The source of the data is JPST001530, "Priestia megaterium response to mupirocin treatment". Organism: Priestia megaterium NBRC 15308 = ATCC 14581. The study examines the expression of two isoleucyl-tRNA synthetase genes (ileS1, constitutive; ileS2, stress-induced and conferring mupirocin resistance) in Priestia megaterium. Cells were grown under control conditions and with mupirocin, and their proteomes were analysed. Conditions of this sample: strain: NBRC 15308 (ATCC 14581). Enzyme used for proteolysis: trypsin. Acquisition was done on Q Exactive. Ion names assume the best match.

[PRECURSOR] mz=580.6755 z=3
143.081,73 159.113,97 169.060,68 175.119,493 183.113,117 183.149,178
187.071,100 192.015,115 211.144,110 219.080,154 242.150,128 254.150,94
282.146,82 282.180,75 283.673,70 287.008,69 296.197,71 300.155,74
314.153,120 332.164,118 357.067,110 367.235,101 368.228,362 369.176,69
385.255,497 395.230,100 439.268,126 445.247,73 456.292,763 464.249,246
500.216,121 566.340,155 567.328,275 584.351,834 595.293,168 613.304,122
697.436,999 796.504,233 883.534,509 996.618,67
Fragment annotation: 175.119 y1+; 385.255 y3+; 456.292 y4+; 584.351 y5+; 697.436 y6+; 796.504 y7+; 883.534 y8+; 996.618 y9+; 187.071 b2+; 300.155 b3+; 368.228 y3-NH3+; 439.268 y4-NH3+; 567.328 y5-NH3+; 169.060 b2-H2O+; 282.146 b3-H2O+; 395.230 b4-H2O+; 613.304 b6-H2O+; 183.149 internal PI-CO; 211.144 internal PI; 219.080 internal SM; 242.150 internal LQ; 282.180 internal API; 314.153 internal LSM-H2O; 332.164 internal LSM; 445.247 internal LLSM
Potential peptides:
1. EGLLSMLLSVLQAPIR (secure)
Formula: C78H138N20O22S
Theoretical neutral mass: 1739.0015 Da
Precursor error: +1.8 ppm
Matched intensity: 80%
Bonds covered: 10 of 15
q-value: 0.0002
Protein: Large ribosomal subunit protein uL10 (rplJ, A0A0B6ANX8)
Location: 133-148
Measured neutral mass: 1739.005 Da
Order taken from the database: E1-G2, L4-L7, P14-I15